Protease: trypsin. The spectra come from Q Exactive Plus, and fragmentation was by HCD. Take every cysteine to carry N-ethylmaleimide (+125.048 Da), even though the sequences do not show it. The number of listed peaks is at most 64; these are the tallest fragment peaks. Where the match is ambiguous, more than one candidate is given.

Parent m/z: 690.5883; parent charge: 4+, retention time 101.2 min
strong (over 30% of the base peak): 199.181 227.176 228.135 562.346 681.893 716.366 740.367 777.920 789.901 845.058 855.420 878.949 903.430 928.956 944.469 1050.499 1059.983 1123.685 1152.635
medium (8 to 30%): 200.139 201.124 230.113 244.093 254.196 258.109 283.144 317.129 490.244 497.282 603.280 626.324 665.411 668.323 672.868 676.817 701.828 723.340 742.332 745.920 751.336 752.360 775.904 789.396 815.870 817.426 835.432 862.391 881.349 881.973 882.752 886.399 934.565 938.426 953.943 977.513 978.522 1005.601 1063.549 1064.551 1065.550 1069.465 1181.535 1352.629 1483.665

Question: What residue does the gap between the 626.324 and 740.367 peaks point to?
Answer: Between the peaks lies a gap of 114.043, matching asparagine (N), for which the residue mass is 114.043.

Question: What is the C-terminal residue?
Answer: Lysine, K.

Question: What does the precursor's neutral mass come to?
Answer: The m/z less the proton mass (1.00728), all multiplied by 4, is 2758.324 Da.

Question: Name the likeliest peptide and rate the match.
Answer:
  IIYDK(+8.01)PDAR(+10.01)DPEFMFYNENEVK(+8.01): 99%

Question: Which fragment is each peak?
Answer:
- 199.181: a2
- 227.176: b2
- 244.093: int. NE
- 254.196: y2
- 497.282: y4
- 626.324: y5
- 716.366: b12(2+)
- 723.340: y6-NH3
- 740.367: y6
- 752.360: y18(3+)
- 789.901: b13(2+)
- 845.058: y20(3+)
- 855.420: b14(2+)
- 882.752: y21(3+)
- 886.399: y7-NH3
- 903.430: y7
- 928.956: b15(2+)
- 953.943: y15(2+)
- 1050.499: y8
- 1059.983: y17(2+)
- 1181.535: y9